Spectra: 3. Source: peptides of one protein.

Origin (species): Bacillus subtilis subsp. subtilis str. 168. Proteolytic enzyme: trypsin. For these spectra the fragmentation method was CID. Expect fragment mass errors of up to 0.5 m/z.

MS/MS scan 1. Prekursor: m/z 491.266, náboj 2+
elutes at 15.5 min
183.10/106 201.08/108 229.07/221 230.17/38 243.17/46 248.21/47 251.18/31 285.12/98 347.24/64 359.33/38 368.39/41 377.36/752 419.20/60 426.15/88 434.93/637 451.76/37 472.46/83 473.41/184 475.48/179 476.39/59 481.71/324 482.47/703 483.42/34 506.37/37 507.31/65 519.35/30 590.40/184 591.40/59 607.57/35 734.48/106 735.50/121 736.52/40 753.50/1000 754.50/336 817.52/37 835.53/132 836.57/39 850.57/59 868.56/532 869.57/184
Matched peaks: 248.21 [y2], 347.24 [y3], 475.48 [y4], 590.40 [y5], 753.50 [y6], 377.36 [y6^2], 868.56 [y7], 434.93 [y7^2], 229.07 [b2], 507.31 [b4], 734.48 [b6], 835.53 [b7], 735.50 [y6-H2O], 850.57 [y7-H2O], 817.52 [b7-H2O], 201.08 [a2], 482.47 [parent-H2O^2], 476.39 [y4 isotope], 591.40 [y5 isotope], 754.50 [y6 isotope], 836.57 [b7 isotope], 869.57 [y7 isotope]
ID: IDYDKVTK (confident, 99%)

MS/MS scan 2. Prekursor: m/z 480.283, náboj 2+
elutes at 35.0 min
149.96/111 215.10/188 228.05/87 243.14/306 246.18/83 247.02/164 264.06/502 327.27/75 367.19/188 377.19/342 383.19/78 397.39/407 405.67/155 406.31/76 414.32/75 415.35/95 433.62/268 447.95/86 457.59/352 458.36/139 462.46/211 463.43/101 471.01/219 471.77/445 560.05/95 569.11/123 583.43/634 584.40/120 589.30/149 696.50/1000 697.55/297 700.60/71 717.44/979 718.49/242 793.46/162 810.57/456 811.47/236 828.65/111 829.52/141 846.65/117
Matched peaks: 149.96 [y1], 264.06 [y2], 377.19 [y3], 589.30 [y5], 717.44 [y6], 243.14 [b2], 583.43 [b5], 696.50 [b6], 810.57 [b7], 246.18 [y2-H2O], 247.02 [y2-NH3], 700.60 [y6-NH3], 793.46 [b7-NH3], 215.10 [a2], 471.77 [parent-H2O^2], 584.40 [b5 isotope], 697.55 [b6 isotope], 718.49 [y6 isotope], 811.47 [b7 isotope]
ID: IEKIVINM (confident, 99%)

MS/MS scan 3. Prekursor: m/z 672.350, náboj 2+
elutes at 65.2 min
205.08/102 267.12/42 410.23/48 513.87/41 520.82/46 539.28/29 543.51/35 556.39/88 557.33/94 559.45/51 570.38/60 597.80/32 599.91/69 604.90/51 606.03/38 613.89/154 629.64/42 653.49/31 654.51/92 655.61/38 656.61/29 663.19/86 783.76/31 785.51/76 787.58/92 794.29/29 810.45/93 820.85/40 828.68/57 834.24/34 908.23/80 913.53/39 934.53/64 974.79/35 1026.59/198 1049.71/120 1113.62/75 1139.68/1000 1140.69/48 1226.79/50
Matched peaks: 205.08 [y2], 559.45 [y5], 787.58 [y7], 934.53 [y8], 1049.71 [y9], 410.23 [b3], 557.33 [b4], 785.51 [b6], 913.53 [b7], 1026.59 [b8], 513.87 [b8^2], 1139.68 [b9], 570.38 [b9^2], 1226.79 [b10], 613.89 [b10^2], 539.28 [b4-H2O], 267.12 [a2], 663.19 [parent-H2O^2], 1140.69 [b9 isotope]
ID: MYDFLDKLISV (confident, 99%)

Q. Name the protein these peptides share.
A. Large ribosomal subunit protein uL5 (rplE, P12877).

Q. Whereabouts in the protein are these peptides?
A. IEKIVINM (31-38), MYDFLDKLISV (96-106), IDYDKVTK (141-148).

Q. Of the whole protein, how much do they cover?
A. 27 of 179 amino acid residues (15%).